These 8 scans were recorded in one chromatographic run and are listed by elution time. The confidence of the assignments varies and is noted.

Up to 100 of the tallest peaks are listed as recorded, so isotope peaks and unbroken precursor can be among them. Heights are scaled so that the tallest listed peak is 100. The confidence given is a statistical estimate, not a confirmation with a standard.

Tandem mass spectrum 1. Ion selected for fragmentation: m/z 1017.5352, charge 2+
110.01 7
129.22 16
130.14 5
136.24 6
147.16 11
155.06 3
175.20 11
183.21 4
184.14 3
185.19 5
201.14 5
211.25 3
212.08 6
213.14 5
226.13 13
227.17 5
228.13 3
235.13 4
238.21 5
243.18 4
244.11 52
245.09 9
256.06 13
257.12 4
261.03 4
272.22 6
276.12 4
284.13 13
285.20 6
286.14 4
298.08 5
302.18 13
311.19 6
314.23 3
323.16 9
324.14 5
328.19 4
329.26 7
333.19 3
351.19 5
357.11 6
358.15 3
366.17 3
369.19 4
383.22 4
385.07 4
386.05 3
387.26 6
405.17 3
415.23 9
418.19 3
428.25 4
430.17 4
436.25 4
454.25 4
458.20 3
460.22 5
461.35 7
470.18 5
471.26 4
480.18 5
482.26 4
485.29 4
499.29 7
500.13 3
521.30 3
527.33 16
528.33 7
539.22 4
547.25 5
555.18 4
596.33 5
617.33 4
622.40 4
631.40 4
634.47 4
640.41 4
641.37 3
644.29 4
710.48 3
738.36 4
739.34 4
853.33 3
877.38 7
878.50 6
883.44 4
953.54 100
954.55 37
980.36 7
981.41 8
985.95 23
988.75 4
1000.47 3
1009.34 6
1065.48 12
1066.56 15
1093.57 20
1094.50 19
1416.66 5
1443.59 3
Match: RAEAAPAAAGGGIPGM[Oxidation]LPWPK
Certainty: almost certain
Close rivals: n/a
Intensity explained: 26%
Observed mass: 2033.056 Da
Stretches of unproven order: R1-E3, A9-I13, P14-M16
Peak annotations: 147.16 -> y1 +K | 244.11 -> y2 +P | 430.17 -> y3 +W | 527.33 -> y4 +P | 640.41 -> y5 +L | 357.11 -> b3 +RAE | 428.25 -> b4 +A | 499.29 -> b5 +A | 596.33 -> b6 +P | 738.36 -> b8 +AA | 1093.57 -> b13 | 226.13 -> y2-H2O | 622.40 -> y5-H2O | 211.25 -> b2-NH3 | 482.26 -> b5-NH3 | 329.26 -> a3 | 710.48 -> a8 | 1065.48 -> a13 | 129.22 -> a1 or y1-H2O | 528.33 -> y4+i

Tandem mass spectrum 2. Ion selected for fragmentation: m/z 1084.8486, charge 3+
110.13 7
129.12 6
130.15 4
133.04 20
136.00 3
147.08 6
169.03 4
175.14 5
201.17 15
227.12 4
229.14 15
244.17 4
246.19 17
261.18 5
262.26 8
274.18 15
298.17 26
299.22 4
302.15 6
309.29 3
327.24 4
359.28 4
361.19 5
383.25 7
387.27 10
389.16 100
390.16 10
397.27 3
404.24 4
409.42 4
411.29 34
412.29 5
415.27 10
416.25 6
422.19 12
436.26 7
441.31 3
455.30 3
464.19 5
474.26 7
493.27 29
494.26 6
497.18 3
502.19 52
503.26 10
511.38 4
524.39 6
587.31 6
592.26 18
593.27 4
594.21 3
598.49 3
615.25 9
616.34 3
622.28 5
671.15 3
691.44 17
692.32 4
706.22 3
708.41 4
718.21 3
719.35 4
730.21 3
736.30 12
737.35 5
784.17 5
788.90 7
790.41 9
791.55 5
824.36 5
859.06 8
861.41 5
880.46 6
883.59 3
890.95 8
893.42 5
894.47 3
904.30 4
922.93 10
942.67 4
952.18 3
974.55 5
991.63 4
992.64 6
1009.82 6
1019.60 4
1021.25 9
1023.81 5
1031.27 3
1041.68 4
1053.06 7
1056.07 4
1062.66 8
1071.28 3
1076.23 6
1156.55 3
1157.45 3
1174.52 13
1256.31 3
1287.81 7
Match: DIC[Carbamidomethyl]LIPASAHGTNPASAHM[Oxidation]AGM[Oxidation]QVVVVAC[Carbamidomethyl]DK
Certainty: almost certain
Close rivals: n/a
Intensity explained: 42%
Observed mass: 3251.524 Da
Stretches of unproven order: D1-I2, P6-A9, H10-V24
Peak annotations: 147.08 -> y1 +K | 262.26 -> y2 +D | 422.19 -> y3 +C[Carbamidomethyl] | 493.27 -> y4 +A | 592.26 -> y5 +V | 691.44 -> y6 +V | 790.41 -> y7 +V | 1156.55 -> y22^2 | 229.14 -> b2 +DI | 389.16 -> b3 +C[Carbamidomethyl] | 502.19 -> b4 +L | 615.25 -> b5 +I | 129.12 -> y1-H2O | 244.17 -> y2-H2O | 201.17 -> a2 | 361.19 -> a3 | 110.13 -> immonium H | 390.16 -> b3+i | 494.26 -> y4+i | 503.26 -> b4+i | 593.27 -> y5+i | 616.34 -> b5+i | 692.32 -> y6+i | 791.55 -> y7+i

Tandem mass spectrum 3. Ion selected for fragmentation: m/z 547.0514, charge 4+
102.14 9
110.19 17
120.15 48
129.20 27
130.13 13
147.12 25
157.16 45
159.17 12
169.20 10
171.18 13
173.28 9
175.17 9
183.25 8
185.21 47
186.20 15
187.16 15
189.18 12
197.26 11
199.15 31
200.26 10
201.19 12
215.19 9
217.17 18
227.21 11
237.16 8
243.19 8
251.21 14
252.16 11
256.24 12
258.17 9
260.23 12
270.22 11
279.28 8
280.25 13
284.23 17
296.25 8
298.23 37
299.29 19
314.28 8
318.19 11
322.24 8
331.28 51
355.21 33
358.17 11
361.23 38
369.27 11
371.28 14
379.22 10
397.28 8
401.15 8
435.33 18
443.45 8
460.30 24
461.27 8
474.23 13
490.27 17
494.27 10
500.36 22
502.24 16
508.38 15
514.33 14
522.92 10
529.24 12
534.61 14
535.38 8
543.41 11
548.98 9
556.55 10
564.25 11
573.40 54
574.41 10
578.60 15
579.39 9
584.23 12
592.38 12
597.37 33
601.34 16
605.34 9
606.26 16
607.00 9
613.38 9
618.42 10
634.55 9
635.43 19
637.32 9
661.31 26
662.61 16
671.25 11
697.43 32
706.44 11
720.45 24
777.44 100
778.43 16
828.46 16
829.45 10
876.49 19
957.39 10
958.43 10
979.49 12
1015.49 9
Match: IAIHLNDTHPVLSIPELM[Oxidation]R
Certainty: almost certain
Close rivals: n/a
Intensity explained: 31%
Observed mass: 2184.176 Da
Stretches of unproven order: I1-A2, H4-D7, T8-H9, P10-S13, E16-L17
Peak annotations: 175.17 -> y1 +R | 322.24 -> y2 +M[Oxidation] | 564.25 -> y4 +EL | 661.31 -> y5 +P | 331.28 -> y5^2 | 185.21 -> b2 +IA | 298.23 -> b3 +I | 777.44 -> b7 | 1015.49 -> b9 +TH | 508.38 -> b9^2 | 706.44 -> b13^2 | 280.25 -> b3-H2O | 597.37 -> b11-H2O^2 | 697.43 -> b13-H2O^2 | 270.22 -> a3 | 157.16 -> a2 or y1-H2O | 435.33 -> b4 or y3 | 110.19 -> immonium H | 778.43 -> b7+i

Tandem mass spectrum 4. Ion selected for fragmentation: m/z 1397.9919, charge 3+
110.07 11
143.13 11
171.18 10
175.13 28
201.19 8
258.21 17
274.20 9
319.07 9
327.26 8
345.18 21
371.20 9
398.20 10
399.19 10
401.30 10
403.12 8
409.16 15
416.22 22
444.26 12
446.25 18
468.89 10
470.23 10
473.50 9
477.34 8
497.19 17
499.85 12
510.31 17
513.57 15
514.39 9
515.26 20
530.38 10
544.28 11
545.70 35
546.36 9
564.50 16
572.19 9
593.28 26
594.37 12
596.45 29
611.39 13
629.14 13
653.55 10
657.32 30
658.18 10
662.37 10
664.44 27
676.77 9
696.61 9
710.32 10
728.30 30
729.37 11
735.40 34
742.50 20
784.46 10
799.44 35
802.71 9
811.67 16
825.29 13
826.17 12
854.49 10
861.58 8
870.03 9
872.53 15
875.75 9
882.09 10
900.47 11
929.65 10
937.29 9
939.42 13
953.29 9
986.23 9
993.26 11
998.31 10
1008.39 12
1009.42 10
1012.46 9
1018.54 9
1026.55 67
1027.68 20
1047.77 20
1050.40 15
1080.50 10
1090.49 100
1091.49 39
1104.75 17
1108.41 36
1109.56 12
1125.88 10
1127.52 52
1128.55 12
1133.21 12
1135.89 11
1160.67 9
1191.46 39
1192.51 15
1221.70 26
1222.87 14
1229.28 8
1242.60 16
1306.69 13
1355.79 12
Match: VASGEAGGITQHIGAYHVETDNGM[Oxidation]ITFLDTPGHAAFTSM[Oxidation]R
Certainty: almost certain
Close rivals: n/a
Intensity explained: 46%
Observed mass: 4190.954 Da
Stretches of unproven order: V1-A2, G4-E5, G8-I9, T10-H12, G14-D21, M24-L28, P31-G32, S38-M39
Peak annotations: 175.13 -> y1 +R | 409.16 -> y3 +SM[Oxidation] | 510.31 -> y4 +T | 657.32 -> y5 +F | 728.30 -> y6 +A | 799.44 -> y7 +A | 468.89 -> y8^2 +H | 1090.49 -> y10 +PG | 545.70 -> y10^2 | 1191.46 -> y11 +T | 596.45 -> y11^2 | 1306.69 -> y12 +D | 171.18 -> b2 +VA | 258.21 -> b3 +S | 444.26 -> b5 +GE | 515.26 -> b6 +A | 572.19 -> b7 +G | 742.50 -> b9 +GI | 1108.41 -> b12 +TQH | 1221.70 -> b13 +I | 1047.77 -> b21^2 | 1104.75 -> b22^2 +N | 1133.21 -> b23^2 +G | 477.34 -> b11-H2O^2 | 143.13 -> a2 | 497.19 -> b6-H2O or y9^2 | 611.39 -> b13^2 or b8-H2O | 710.32 -> y6-H2O or y13^2 | 993.26 -> y18^2 or y9 | 110.07 -> immonium H | 658.18 -> y5+i | 729.37 -> y6+i | 1091.49 -> y10+i | 1109.56 -> b12+i | 1192.51 -> y11+i

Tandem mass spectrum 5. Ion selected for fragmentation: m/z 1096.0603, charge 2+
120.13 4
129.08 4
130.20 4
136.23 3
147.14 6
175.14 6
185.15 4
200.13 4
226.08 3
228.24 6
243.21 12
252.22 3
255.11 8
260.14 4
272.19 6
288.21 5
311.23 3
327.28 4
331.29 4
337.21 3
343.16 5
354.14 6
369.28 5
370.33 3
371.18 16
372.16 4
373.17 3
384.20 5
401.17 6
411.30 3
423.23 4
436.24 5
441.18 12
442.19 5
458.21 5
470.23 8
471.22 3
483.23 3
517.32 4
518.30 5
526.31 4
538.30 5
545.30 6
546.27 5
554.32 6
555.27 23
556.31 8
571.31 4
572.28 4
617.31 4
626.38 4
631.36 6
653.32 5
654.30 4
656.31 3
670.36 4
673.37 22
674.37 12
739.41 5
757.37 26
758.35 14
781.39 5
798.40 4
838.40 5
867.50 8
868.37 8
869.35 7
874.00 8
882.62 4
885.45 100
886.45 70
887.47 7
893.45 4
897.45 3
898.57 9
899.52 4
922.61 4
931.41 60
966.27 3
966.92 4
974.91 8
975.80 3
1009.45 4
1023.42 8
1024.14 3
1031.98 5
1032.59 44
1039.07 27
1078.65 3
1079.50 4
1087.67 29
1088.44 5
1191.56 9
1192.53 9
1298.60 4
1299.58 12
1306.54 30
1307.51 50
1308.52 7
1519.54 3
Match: DREGIVQVFFDPDRADALK
Certainty: almost certain
Close rivals: n/a
Intensity explained: 44%
Observed mass: 2190.106 Da
Stretches of unproven order: D1-R2, P12-D13, A15-D16
Peak annotations: 147.14 -> y1 +K | 260.14 -> y2 +L | 331.29 -> y3 +A | 517.32 -> y5 +AD | 673.37 -> y6 +R | 885.45 -> y8 +PD | 272.19 -> b2 +DR | 401.17 -> b3 +E | 458.21 -> b4 +G | 571.31 -> b5 +I | 670.36 -> b6 +V | 798.40 -> b7 +Q | 897.45 -> b8 +V | 1191.56 -> b10 +FF | 1306.54 -> b11 +D | 931.41 -> b16^2 | 129.08 -> y1-H2O | 243.21 -> y2-NH3 | 656.31 -> y6-NH3 | 868.37 -> y8-NH3 | 255.11 -> b2-NH3 | 384.20 -> b3-NH3 | 441.18 -> b4-NH3 | 554.32 -> b5-NH3 | 653.32 -> b6-NH3 | 781.39 -> b7-NH3 | 120.13 -> immonium F | 442.19 -> b4-NH3+i | 674.37 -> y6+i | 886.45 -> y8+i

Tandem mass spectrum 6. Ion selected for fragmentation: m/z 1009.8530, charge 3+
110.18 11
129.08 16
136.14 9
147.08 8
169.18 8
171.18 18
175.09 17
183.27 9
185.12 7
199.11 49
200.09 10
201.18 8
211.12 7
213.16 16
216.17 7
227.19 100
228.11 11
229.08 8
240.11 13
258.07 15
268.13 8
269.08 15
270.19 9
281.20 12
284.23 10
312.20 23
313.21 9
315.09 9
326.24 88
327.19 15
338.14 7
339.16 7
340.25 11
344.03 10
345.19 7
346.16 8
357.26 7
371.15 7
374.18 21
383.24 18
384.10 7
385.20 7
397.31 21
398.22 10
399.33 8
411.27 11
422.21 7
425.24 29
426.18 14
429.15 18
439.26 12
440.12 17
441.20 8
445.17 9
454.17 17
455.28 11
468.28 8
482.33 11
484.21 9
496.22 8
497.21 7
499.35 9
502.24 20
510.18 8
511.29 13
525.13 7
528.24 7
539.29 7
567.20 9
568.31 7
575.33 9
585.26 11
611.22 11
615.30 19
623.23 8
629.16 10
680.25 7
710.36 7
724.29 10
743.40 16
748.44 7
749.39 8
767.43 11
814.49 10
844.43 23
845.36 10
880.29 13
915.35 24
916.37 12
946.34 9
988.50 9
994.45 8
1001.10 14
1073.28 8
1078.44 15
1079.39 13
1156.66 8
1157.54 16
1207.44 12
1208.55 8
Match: LLVVIGPC[Carbamidomethyl]SIHDLNAAM[Oxidation]EYATQLQAQR
Certainty: almost certain
Close rivals: n/a
Intensity explained: 39%
Observed mass: 3026.537 Da
Stretches of unproven order: I5-I10, H11-E18, A25-Q26
Peak annotations: 175.09 -> y1 +R | 374.18 -> y3 +AQ | 502.24 -> y4 +Q | 615.30 -> y5 +L | 743.40 -> y6 +Q | 844.43 -> y7 +T | 915.35 -> y8 +A | 1078.44 -> y9 +Y | 988.50 -> y17^2 | 227.19 -> b2 +LL | 326.24 -> b3 +V | 425.24 -> b4 +V | 484.21 -> y4-H2O | 199.11 -> a2 | 397.31 -> a4 | 1207.44 -> y10 or b22^2 | 110.18 -> immonium H | 136.14 -> immonium Y | 845.36 -> y7+i | 916.37 -> y8+i

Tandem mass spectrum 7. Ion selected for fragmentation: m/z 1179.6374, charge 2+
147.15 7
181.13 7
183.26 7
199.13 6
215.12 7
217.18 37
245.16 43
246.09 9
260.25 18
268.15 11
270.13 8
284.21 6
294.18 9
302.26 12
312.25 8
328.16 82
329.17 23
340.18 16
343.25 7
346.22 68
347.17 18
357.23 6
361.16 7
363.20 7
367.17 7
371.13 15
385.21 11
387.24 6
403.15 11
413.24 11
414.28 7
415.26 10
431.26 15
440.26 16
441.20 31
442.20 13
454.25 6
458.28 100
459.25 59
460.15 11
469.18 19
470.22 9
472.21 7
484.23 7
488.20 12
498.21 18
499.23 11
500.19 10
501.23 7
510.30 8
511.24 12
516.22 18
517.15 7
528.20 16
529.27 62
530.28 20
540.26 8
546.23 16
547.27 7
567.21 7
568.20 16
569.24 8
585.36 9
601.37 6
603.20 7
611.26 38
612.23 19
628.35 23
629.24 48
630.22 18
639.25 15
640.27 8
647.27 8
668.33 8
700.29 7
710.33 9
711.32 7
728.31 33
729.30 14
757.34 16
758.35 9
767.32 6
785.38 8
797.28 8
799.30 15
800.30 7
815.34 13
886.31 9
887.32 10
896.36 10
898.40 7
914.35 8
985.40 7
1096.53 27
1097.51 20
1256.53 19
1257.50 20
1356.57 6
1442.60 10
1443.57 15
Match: GIPFTLSTVSVC[Carbamidomethyl]PIEEVAPTIK
Certainty: more likely than not
Close rivals: GIPFTLSTVSVC[Carbamidomethyl]PIEEVAPTLK, less likely
Observed mass: 2357.260 Da
Peak annotations (top candidate): 147.15 -> y1 +K | 260.25 -> y2 +I | 361.16 -> y3 +T | 458.28 -> y4 +P | 529.27 -> y5 +A | 628.35 -> y6 +V | 757.34 -> y7 +E | 886.31 -> y8 +E | 1096.53 -> y10 +PI | 1256.53 -> y11 +C[Carbamidomethyl] | 1442.60 -> y13 +SV | 268.15 -> b3 +GIP | 415.26 -> b4 +F | 516.22 -> b5 +T | 629.24 -> b6 +L | 343.25 -> y3-H2O | 440.26 -> y4-H2O | 441.20 -> y4-NH3 | 511.24 -> y5-H2O | 498.21 -> b5-H2O | 611.26 -> b6-H2O | 799.30 -> b8-H2O | 898.40 -> b9-H2O | 985.40 -> b10-H2O | 387.24 -> a4 | 488.20 -> a5 | 601.37 -> a6 | 442.20 -> y4-NH3+i | 517.15 -> b5+i | 530.28 -> y5+i | 612.23 -> b6-H2O+i | 630.22 -> b6+i | 758.35 -> y7+i | 800.30 -> b8-H2O+i | 1097.51 -> y10+i

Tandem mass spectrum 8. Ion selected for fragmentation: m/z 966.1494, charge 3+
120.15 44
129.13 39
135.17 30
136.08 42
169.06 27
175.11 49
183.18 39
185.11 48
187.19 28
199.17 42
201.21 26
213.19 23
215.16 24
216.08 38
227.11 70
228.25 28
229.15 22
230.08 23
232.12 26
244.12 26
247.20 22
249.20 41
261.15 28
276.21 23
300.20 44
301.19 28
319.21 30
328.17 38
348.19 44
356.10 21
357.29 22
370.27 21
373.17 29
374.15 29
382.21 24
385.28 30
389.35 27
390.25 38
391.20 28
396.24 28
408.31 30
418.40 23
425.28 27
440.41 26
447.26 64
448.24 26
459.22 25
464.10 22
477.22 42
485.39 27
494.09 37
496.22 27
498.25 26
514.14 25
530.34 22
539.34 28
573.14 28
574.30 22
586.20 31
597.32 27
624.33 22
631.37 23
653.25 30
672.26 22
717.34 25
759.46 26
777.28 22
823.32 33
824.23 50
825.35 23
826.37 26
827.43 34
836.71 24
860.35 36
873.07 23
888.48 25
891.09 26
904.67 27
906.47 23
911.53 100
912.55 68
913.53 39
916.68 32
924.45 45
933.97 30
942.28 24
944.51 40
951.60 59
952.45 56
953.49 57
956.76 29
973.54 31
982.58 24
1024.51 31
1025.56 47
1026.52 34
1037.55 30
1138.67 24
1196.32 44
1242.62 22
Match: VTM[Oxidation]VALTLAQGDETLATQLTDEM[Oxidation]LSGR
Certainty: highly likely
Close rivals: n/a
Intensity explained: 14%
Observed mass: 2895.426 Da
Stretches of unproven order: V1-T2, A5-L6, T7-A9, Q10-Q18, D21-L24
Peak annotations: 175.11 -> y1 +R | 232.12 -> y2 +G | 319.21 -> y3 +S | 823.32 -> y7 | 924.45 -> y8 +T | 1037.55 -> y9 +L | 201.21 -> b2 +VT | 348.19 -> b3 +M[Oxidation] | 447.26 -> b4 +V | 631.37 -> b6 +AL | 916.68 -> b9 +TLA | 906.47 -> y8-H2O | 448.24 -> b4+i

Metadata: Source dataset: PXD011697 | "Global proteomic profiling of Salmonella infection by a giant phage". Organism of origin: Salmonella phage SPN3US. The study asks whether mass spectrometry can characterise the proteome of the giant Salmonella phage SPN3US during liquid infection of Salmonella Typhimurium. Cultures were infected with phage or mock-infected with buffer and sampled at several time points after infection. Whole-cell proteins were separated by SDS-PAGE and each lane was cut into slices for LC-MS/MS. Conditions of this sample: material: cells; medium: M9CA medium with glucose. Peptides were generated by digestion with trypsin. For these measurements the instrument was Orbitrap Fusion Lumos. Fragment m/z values are accurate only to about 0.5.